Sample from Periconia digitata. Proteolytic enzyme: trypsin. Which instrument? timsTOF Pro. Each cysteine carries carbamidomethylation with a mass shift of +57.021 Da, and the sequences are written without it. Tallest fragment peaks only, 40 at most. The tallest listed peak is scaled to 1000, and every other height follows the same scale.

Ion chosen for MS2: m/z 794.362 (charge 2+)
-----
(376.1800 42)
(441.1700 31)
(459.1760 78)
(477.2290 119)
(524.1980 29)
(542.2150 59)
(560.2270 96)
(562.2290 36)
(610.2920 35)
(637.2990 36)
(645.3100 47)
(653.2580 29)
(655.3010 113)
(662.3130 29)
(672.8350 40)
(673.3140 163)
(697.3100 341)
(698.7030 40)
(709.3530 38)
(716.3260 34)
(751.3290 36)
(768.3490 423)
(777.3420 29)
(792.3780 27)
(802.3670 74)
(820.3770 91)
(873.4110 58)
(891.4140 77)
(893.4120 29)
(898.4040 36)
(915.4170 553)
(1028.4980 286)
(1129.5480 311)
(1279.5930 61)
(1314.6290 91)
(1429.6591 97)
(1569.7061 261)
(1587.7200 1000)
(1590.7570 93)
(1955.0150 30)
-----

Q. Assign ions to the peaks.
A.
mz,ion
376.1800,y3 +DNK
477.2290,y4 +T
697.3100,y6 +GY
768.3490,y7 +A
915.4170,y8 +F
1028.4980,y9 +L
1129.5480,y10 +T
1314.6290,y12 +GQ
1429.6591,y13 +D
459.1760,b5
560.2270,b6 +T
673.3140,b7 +L
820.3770,b8 +F
891.4140,b9 +A
751.3290,y7-NH3
441.1700,b5-H2O
542.2150,b6-H2O
655.3010,b7-H2O
802.3670,b8-H2O
873.4110,b9-H2O
1587.7200,parent

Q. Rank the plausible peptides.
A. {"SADGQTLFAGYTDNK": "confident"}

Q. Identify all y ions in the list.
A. y3, y4, y6, y7, y8, y9, y10, y12 and y13.

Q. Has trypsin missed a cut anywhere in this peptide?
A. No, none.